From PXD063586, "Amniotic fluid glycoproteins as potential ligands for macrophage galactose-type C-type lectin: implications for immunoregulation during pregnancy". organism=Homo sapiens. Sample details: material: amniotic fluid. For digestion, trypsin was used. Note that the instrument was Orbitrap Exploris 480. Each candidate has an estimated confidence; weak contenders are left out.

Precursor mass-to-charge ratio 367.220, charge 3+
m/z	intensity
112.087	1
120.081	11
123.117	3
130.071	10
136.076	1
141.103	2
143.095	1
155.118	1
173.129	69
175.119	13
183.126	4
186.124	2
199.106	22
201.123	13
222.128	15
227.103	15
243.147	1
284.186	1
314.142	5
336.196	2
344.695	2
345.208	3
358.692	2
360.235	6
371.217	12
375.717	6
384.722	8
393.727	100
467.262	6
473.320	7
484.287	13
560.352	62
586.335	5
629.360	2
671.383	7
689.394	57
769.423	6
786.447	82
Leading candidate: ISLPESLK[Carbamidomethyl]R
Match probability: 0.90
Runners-up: -
PTMs: carbamidomethylation on K8; Molecular formula: C48H86N14O15; Calculated monoisotopic mass: 1098.6397 Da; Intensity explained: 81%; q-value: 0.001; Organism: Homo sapiens; Observed mass: 1098.638 Da; Order not fixed by the main ion series: I1-S2
Annotation:
ion	m/z
Imm-R-NH3	112.087
a2	173.129
y1	175.119
internal PE-CO	199.106
b2	201.123
internal PE	227.103
y5-H2O²⁺	336.196
y2	360.235
y6-H2O²⁺	384.722
y6²⁺	393.727
y3	473.320
y4	560.352
y5-H2O	671.383
y5	689.394
y6-NH3	769.423
y6	786.447